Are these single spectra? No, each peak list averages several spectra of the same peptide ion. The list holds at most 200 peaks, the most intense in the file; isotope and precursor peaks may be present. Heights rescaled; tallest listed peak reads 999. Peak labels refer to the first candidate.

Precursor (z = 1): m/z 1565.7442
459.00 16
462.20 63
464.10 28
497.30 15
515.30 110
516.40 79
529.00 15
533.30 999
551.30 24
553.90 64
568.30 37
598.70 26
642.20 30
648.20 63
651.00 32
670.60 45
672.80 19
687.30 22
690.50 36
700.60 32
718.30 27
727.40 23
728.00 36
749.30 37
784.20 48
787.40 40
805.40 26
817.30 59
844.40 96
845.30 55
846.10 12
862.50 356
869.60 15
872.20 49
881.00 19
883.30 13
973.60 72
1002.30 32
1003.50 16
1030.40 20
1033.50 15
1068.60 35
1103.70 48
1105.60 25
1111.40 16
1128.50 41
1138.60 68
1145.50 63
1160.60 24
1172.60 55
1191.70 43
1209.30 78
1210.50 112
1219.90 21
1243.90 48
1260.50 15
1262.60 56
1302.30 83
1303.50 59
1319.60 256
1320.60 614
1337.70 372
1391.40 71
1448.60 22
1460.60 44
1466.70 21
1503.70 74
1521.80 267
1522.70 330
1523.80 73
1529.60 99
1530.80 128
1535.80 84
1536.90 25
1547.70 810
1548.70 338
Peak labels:
  533.30 y5
  862.50 y8
  1138.60 y10
  1337.70 y12
  1466.70 y13
  515.30 y5-18
  844.40 y8-18
  1319.60 y12-18
  1320.60 y12-17
  1547.70 p-18
  845.30 y8-18 isotope
Assignment: VEQAFELTDASAER
Match probability: 0.99
Elemental formula: C66H104N18O26
Calculated mass: 1564.7369 Da
Share of listed intensity explained: 51%
From protein: Aconitate hydratase B (acnB, P36683)
Stretches of unproven order: Q3-A4, F5-E6, L7-D9, A10-R14

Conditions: Organism: Escherichia coli. The method of fragmentation was CID. Fragment masses are of low resolution, good to about 0.5 m/z.